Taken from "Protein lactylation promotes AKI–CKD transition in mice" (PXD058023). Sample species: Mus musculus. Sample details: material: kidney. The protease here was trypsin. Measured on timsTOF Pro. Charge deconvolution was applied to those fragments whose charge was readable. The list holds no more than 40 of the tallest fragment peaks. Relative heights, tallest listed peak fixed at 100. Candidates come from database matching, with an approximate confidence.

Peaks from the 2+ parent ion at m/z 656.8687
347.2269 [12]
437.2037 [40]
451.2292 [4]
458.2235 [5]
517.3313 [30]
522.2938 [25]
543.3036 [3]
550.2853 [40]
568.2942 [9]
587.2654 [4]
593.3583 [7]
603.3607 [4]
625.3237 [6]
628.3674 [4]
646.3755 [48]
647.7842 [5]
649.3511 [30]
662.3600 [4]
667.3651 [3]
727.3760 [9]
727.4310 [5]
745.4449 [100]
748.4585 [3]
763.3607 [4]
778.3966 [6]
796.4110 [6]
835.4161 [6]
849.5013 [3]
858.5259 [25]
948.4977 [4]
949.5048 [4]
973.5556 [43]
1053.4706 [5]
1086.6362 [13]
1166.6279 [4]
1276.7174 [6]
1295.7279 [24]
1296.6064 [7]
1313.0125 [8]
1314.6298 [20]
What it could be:
1) EPIDIVEGIK[+72.0211]K: fairly high, 90%
PTMs: lactylation on K10 | Elemental formula: C59H101N13O20 | Measured neutral mass: 1311.723 Da
Explained peaks: 347.2269 is y2; 437.2037 is b4-H2O; 517.3313 is y4; 550.2853 is b5-H2O; 568.2942 is b5; 628.3674 is y5-H2O; 646.3755 is y5; 649.3511 is b6-H2O; 667.3651 is b6; 727.4310 is y6-H2O; 745.4449 is y6; 778.3966 is b7-H2O; 796.4110 is b7; 835.4161 is b8-H2O; 858.5259 is y7; 948.4977 is b9-H2O; 973.5556 is y8; 1086.6362 is y9; 1166.6279 is b10